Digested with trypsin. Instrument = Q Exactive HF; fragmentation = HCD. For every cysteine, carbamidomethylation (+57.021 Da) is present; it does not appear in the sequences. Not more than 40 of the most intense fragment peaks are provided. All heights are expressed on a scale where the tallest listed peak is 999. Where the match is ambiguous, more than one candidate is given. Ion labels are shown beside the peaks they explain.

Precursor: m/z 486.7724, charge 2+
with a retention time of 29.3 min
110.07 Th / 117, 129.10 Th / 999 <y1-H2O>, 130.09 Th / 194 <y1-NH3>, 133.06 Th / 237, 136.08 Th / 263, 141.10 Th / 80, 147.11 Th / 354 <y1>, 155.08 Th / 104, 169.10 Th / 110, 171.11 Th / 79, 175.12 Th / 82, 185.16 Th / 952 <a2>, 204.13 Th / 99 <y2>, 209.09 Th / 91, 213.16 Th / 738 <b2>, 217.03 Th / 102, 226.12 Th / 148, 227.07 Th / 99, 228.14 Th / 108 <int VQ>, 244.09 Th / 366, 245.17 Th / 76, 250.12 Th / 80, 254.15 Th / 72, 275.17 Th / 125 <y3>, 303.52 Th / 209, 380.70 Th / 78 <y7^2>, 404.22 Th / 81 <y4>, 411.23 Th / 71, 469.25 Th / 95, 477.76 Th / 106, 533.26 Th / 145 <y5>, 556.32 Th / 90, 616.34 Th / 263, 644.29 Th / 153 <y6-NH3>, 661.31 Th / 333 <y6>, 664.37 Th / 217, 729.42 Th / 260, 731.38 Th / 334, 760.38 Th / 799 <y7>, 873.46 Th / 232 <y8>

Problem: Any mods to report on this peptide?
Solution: None to report.

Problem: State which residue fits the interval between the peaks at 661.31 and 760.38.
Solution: Spacing 99.07 -> valine (V), residue mass 99.07.

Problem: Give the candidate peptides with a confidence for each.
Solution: VLVQEEAGK (very strong)

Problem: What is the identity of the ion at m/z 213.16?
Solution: The signal at m/z 213.16 corresponds to b2, namely the first 2 residues (VL), charge 1+.

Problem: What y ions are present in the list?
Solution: y1, y2, y3, y4, y5, y6, y7 and y8.

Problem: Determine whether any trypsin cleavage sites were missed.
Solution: No, none.